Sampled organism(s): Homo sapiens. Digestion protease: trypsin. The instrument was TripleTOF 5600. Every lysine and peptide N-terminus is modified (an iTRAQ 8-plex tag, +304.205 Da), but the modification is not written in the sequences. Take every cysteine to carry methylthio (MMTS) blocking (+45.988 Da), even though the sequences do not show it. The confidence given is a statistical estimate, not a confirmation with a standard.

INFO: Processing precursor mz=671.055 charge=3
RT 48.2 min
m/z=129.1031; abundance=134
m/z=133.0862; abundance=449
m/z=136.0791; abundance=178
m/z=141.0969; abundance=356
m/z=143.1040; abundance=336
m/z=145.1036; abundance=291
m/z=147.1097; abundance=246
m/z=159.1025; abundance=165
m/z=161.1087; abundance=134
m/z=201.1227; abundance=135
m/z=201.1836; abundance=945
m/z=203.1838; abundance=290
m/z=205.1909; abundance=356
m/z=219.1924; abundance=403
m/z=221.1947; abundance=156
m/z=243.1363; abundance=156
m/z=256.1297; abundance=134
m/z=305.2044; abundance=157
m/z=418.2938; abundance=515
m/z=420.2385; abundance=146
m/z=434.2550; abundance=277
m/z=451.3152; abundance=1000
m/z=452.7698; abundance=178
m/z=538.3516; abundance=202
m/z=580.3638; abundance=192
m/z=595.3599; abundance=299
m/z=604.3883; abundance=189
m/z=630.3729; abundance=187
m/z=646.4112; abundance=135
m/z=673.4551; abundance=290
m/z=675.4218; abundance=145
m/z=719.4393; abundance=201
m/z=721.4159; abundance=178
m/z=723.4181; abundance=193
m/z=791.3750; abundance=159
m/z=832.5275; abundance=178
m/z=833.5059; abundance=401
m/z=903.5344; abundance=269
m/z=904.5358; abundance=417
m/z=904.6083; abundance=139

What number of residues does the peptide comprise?
15 residues.

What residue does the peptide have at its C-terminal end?
K, lysine.

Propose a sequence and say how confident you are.
ISVATGALEAAQGSK, highly likely

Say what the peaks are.
  418.2938 b1
  451.3152 y1
  538.3516 y2
  595.3599 y3
  604.3883 b3
  675.4218 b4
  723.4181 y4
  833.5059 b6
  904.5358 b7

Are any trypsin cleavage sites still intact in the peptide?
No missed cleavages.

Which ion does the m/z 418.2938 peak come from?
What appears at m/z 418.2938 is b1, namely the first residue (I), charge 1+.

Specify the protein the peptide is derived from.
Host cell factor 1 (HCFC1, P51610), residues 1149 to 1163.